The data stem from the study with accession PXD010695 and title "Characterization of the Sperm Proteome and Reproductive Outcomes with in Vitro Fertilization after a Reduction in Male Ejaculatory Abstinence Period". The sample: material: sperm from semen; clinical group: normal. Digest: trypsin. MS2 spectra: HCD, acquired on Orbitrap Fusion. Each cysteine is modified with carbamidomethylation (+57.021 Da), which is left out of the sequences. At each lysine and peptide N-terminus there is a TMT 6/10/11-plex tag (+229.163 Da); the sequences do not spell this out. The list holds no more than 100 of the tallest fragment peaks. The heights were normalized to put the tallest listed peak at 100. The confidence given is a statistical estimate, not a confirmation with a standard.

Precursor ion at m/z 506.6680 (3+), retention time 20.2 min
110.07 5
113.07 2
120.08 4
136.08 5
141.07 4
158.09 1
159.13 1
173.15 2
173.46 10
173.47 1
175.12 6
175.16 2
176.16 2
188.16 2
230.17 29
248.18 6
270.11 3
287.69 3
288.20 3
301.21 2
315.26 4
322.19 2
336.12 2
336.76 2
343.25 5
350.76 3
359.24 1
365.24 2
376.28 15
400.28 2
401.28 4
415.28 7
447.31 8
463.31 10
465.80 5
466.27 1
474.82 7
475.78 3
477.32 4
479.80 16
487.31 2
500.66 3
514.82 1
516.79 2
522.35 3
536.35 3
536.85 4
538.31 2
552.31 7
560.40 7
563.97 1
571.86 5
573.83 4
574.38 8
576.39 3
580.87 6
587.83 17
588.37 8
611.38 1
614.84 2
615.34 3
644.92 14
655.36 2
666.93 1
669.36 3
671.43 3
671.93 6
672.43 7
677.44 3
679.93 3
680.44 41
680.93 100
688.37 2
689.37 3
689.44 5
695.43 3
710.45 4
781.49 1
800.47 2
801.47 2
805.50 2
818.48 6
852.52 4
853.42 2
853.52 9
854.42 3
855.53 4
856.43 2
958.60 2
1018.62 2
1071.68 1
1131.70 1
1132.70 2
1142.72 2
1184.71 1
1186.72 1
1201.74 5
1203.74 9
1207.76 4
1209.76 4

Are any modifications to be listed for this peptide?
Nope.

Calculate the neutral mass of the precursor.
1516.982 Da, i.e. (m/z − 1.00728) × 3.

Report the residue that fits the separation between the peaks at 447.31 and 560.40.
The observed gap, 113.09, agrees with the residue mass of leucine or isoleucine (L/I), 113.08.

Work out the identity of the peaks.
y1 +K = 376.28 | y2 +A = 447.31 | y3 +L = 560.40 | y4 +E = 689.44 | y5 +E = 818.48 | y6++ +K = 588.37 | b1 +L = 343.25 | b2++ +K = 350.76 | b3++ +E = 415.28 | b4 +E = 958.60 | b4++ = 479.80 | b5 +L = 1071.68 | b5++ = 536.35 | b6 +A = 1142.72 | b6++ = 571.86 | y4-H2O = 671.43 | y5-H2O = 800.47 | a1 = 315.26 | p-H2O+++ = 500.66 | cleaved tag = 230.17

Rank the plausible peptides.
  LKEELAK 0.99

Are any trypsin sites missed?
1 left uncut: after K2.